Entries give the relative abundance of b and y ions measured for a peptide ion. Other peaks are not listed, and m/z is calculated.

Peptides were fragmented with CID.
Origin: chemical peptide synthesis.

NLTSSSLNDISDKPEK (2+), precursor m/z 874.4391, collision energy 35
276.155 20 y2
329.182 39 b3
373.208 591 y3
416.214 57 b4
466.240 15 y8²⁺
501.303 947 y4
523.262 24 y9²⁺
579.804 21 y10²⁺
590.278 42 b6
616.330 209 y5
666.836 174 y12²⁺
688.339 132 b13²⁺
703.362 587 y6
710.352 394 y13²⁺
760.876 826 y14²⁺
801.386 115 b15²⁺
816.446 783 y7
817.405 349 b8
817.418 349 y15²⁺
931.473 312 y8
932.432 384 b9
1045.516 999 y9
1132.548 205 b11
1158.600 377 y10
1245.632 616 y11
1247.575 495 b12
1332.664 549 y12
1375.670 243 b13
1419.696 594 y13
1472.723 18 b14
1520.744 538 y14
1601.765 148 b15

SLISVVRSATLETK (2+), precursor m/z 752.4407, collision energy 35
248.160 183 y2
314.207 29 b3
375.206 3 y7²⁺
377.203 58 y3
378.242 8 b7²⁺
401.239 20 b4
453.256 2 y8²⁺
457.277 6 b9²⁺
490.287 81 y4
500.308 19 b5
502.790 13 y9²⁺
507.801 8 b10²⁺
552.325 33 y10²⁺
564.343 7 b11²⁺
591.335 104 y5
595.841 170 y11²⁺
599.376 15 b6
628.864 17 b12²⁺
652.383 283 y12²⁺
662.372 35 y6
679.388 36 b13²⁺
708.925 31 y13²⁺
755.477 12 b7
842.509 32 b8
905.505 98 y8
913.547 178 b9
1004.573 176 y9
1014.594 203 b10
1103.642 78 y10
1127.678 335 b11
1190.674 186 y11
1256.721 999 b12
1303.758 47 y12
1357.769 196 b13

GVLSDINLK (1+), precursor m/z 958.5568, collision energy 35
270.181 28 b3
357.213 330 b4
374.240 758 y3
472.240 224 b5
487.324 999 y4
585.324 444 b6
602.351 310 y5
689.383 664 y6
699.367 535 b7
802.467 740 y7
812.451 974 b8
901.535 23 y8

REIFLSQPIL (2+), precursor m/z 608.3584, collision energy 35
245.186 19 y2
286.151 8 b2
330.197 6 b5²⁺
342.239 532 y3
373.713 8 b6²⁺
399.235 49 b3
437.743 38 b7²⁺
470.297 77 y4
486.269 401 b8²⁺
542.811 946 b9²⁺
546.303 61 b4
557.329 128 y5
659.388 240 b5
670.413 41 y6
746.420 119 b6
817.482 42 y7
874.478 999 b7
930.566 4 y8
971.531 9 b8
1084.615 27 b9

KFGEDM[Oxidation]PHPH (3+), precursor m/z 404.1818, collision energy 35
127.068 2 y2²⁺
156.077 191 y1
167.100 19 b3²⁺
195.598 35 y3²⁺
244.124 153 y4²⁺
253.130 326 y2
276.171 93 b2
289.134 253 b5²⁺
317.642 271 y5²⁺
333.192 44 b3
362.652 119 b6²⁺
375.155 190 y6²⁺
390.188 244 y3
439.677 56 y7²⁺
462.235 168 b4
468.187 506 y8²⁺
479.708 433 b8²⁺
487.241 819 y4
528.234 70 b9²⁺
541.722 999 y9²⁺
577.262 287 b5
634.277 97 y5
724.297 23 b6
749.304 59 y6
821.350 2 b7
878.346 23 y7
935.368 11 y8
958.409 6 b8

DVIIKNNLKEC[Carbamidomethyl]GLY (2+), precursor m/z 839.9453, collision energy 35
295.165 54 y2
328.187 625 b3
352.187 19 y3
399.229 30 b7²⁺
441.271 290 b4
512.217 197 y4
569.366 112 b5
584.340 108 b10²⁺
619.814 408 y10²⁺
641.260 249 y5
664.356 112 b11²⁺
676.356 776 y11²⁺
683.409 271 b6
692.866 132 b12²⁺
732.898 400 y12²⁺
749.408 999 b13²⁺
769.355 589 y6
782.432 757 y13²⁺
797.452 208 b7
882.439 270 y7
910.536 342 b8
996.482 512 y8
1038.631 337 b9
1110.525 893 y9
1167.673 234 b10
1238.620 572 y10
1327.704 46 b11
1351.704 198 y11
1384.725 38 b12
1464.788 31 y12

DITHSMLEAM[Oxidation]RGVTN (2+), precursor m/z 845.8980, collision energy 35
330.166 20 b3
333.177 9 y3
390.198 15 y4
447.211 14 y8²⁺
464.216 17 b8²⁺
467.225 96 b4
546.299 62 y5
554.257 128 b5
569.273 26 y10²⁺
573.252 51 b10²⁺
651.302 143 b11²⁺
679.813 236 b12²⁺
681.319 241 y12²⁺
685.297 120 b6
693.335 91 y6
729.347 999 b13²⁺
731.842 393 y13²⁺
764.372 211 y7
779.871 841 b14²⁺
788.385 593 y14²⁺
798.381 191 b7
893.415 174 y8
927.424 245 b8
998.461 113 b9
1006.499 159 y9
1137.539 187 y10
1145.497 104 b10
1224.571 215 y11
1301.598 57 b11
1358.619 10 b12
1361.630 36 y12
1457.688 48 b13
1462.678 30 y13
1558.735 4 b14
1575.762 1 y14

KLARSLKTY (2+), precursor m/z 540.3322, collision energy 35
182.081 122 y1
235.166 2 b4²⁺
242.186 30 b2
283.129 421 y2
306.174 4 y5²⁺
313.223 13 b3
335.224 20 b6²⁺
384.224 3 y6²⁺
399.271 995 b7²⁺
411.224 133 y3
419.743 148 y7²⁺
449.795 846 b8²⁺
469.325 58 b4
476.285 211 y8²⁺
524.308 32 y4
556.357 134 b5
611.340 36 y5
669.441 405 b6
767.441 30 y6
797.536 999 b7
838.478 255 y7
898.583 30 b8
951.562 226 y8

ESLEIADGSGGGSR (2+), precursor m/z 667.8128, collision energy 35
217.082 6 b2
262.151 13 y2
319.172 31 y3
330.166 26 b3
346.652 3 y8²⁺
376.194 62 y4
382.170 2 y9²⁺
433.215 220 y5
438.712 8 y10²⁺
459.209 110 b4
503.233 19 y11²⁺
520.247 102 y6
559.775 82 y12²⁺
572.293 183 b5
577.269 352 y7
603.291 9 y13²⁺
643.330 116 b6
692.296 474 y8
758.357 131 b7
763.333 999 y9
815.378 34 b8
876.417 388 y10
902.410 81 b9
959.432 24 b10
1005.460 117 y11
1016.453 18 b11
1073.475 14 b12
1118.544 19 y12
1160.507 16 b13

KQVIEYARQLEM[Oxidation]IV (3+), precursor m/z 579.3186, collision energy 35
231.170 30 y2
235.160 1 b4²⁺
257.161 1 b2
299.682 3 b5²⁺
356.229 3 b3
378.206 21 y3
381.213 4 b6²⁺
416.732 16 b7²⁺
452.750 1 y7²⁺
469.313 4 b4
488.268 3 y8²⁺
494.782 14 b8²⁺
507.248 33 y4
569.800 44 y9²⁺
598.356 7 b5
615.354 50 b10²⁺
620.332 3 y5
634.321 1 y10²⁺
679.875 136 b11²⁺
690.863 4 y11²⁺
740.397 2 y12²⁺
748.391 6 y6
753.393 817 b12²⁺
761.419 4 b6
804.427 6 y13²⁺
809.935 999 b13²⁺
832.456 5 b7
904.492 5 y7
975.529 1 y8
988.557 1 b8
1138.593 1 y9
1229.700 1 b10
1358.743 1 b11

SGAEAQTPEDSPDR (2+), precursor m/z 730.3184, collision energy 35
216.098 4 b3
290.146 2 y2
345.140 52 b4
387.199 81 y3
416.178 107 b5
458.704 1 y8²⁺
474.231 195 y4
522.733 3 y9²⁺
544.236 154 b6
558.252 10 y10²⁺
589.258 43 y5
622.773 43 y11²⁺
645.284 344 b7
658.292 22 y12²⁺
686.802 18 y13²⁺
718.300 25 y6
742.337 2 b8
815.353 999 y7
871.379 20 b9
916.401 629 y8
986.406 122 b10
1044.459 219 y9
1073.438 52 b11
1115.496 172 y10
1244.539 8 y11
1285.518 17 b13

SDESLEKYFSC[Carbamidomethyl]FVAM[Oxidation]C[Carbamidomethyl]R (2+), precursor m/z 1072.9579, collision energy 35
332.109 31 b3
335.150 47 y2
419.141 42 b4
482.185 80 y3
532.225 79 b5
550.251 7 b9²⁺
553.222 259 y4
597.249 13 y9²⁺
652.291 84 y5
661.268 162 b6
742.828 88 y11²⁺
747.316 9 b12²⁺
789.362 102 b7
799.359 169 y6
807.349 144 y12²⁺
832.369 53 b14²⁺
863.891 120 y13²⁺
905.887 22 b15²⁺
952.426 524 b8
959.390 246 y7
985.902 28 b16²⁺
1029.442 106 y16²⁺
1046.422 614 y8
1099.494 234 b9
1186.526 76 b10
1193.490 999 y9
1346.557 58 b11
1356.553 949 y10
1484.648 274 y11
1493.625 45 b12
1592.694 159 b13
1613.691 128 y12
1663.731 80 b14
1726.775 8 y13
1810.766 25 b15
1813.807 5 y14
1942.850 3 y15
1970.797 22 b16